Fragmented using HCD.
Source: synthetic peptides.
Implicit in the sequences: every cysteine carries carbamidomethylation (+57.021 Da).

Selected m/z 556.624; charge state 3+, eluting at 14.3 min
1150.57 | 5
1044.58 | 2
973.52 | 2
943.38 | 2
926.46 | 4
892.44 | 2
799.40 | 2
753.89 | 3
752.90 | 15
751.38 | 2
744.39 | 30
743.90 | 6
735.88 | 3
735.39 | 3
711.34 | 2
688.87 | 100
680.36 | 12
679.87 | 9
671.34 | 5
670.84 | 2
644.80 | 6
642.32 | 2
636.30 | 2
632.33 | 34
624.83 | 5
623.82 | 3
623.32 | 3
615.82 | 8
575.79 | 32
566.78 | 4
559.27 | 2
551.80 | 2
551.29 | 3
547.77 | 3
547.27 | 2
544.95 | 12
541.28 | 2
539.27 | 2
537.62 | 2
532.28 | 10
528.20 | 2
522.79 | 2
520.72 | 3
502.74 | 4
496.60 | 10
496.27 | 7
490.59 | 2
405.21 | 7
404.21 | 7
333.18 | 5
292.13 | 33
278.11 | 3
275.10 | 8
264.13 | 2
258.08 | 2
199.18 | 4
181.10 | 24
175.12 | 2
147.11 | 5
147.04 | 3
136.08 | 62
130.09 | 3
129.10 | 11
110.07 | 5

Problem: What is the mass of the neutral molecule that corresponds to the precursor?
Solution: The m/z less the proton mass (1.00728), all multiplied by 3, is 1666.850 Da.

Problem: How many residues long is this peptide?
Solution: Number of residues: 14.

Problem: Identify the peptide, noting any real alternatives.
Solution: YQLISHQRTHAGEK
Conf.: 0.99
Competing matches: nothing close

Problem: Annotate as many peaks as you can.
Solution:
* 147.11 = y1+
* 333.18 = y3+
* 404.21 = y4+
* 541.28 = y5+
* 642.32 = y6+
* 532.28 = y9++
* 1150.57 = y10+
* 575.79 = y10++
* 632.33 = y11++
* 688.87 = y12++
* 752.90 = y13++
* 292.13 = b2+
* 405.21 = b3+
* 129.10 = y1-H2O+
* 130.09 = y1-NH3+
* 566.78 = y10-H2O++
* 623.32 = y11-H2O++
* 679.87 = y12-H2O++
* 680.36 = y12-NH3++
* 743.90 = y13-H2O++
* 744.39 = y13-NH3++
* 275.10 = b2-NH3+
* 623.82 = b10-H2O++
* 264.13 = a2+
* 110.07 = imm(H)
* 136.08 = imm(Y)

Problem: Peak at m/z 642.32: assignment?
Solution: Ion y6+ is the peak at m/z 642.32: the last 6 residues (THAGEK), charge 1+.